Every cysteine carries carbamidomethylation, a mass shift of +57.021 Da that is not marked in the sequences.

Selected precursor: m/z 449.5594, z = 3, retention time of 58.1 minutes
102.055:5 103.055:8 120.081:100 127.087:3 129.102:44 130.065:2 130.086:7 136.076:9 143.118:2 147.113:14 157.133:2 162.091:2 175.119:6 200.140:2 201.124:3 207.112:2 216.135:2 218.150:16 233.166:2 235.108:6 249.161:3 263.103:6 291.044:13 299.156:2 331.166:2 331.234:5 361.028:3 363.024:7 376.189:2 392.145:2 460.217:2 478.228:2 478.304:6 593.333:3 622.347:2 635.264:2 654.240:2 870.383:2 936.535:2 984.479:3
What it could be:
1) FSKDFEDFIAK	very strong, 99%
Elemental formula: C64H91N13O19; Share of listed intensity explained: 76%; Protein: mitogen-activated protein kinase kinase (DPMN_024512, A0A9D4LP16); Position in protein: 285-295; Organism: Dreissena polymorpha; Neutral mass: 1345.656 Da; Stretches of unproven order: F1-S2, F5-E6
Peak assignments:
147.113 y1
218.150 y2
331.234 y3
478.304 y4
593.333 y5
984.479 y8
235.108 b2
478.228 b4
129.102 y1-18
130.086 y1-17
200.140 y2-18
201.124 y2-17
460.217 b4-18
207.112 a2
216.135 internal SK
263.103 internal DF
376.189 internal DFI
392.145 internal DFE
102.055 E immonium
120.081 F immonium

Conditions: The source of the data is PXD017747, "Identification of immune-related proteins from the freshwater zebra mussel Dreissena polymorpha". Taxonomy: Dreissena polymorpha. Enzymatic digestion was performed using trypsin. For these measurements the instrument was Q Exactive HF.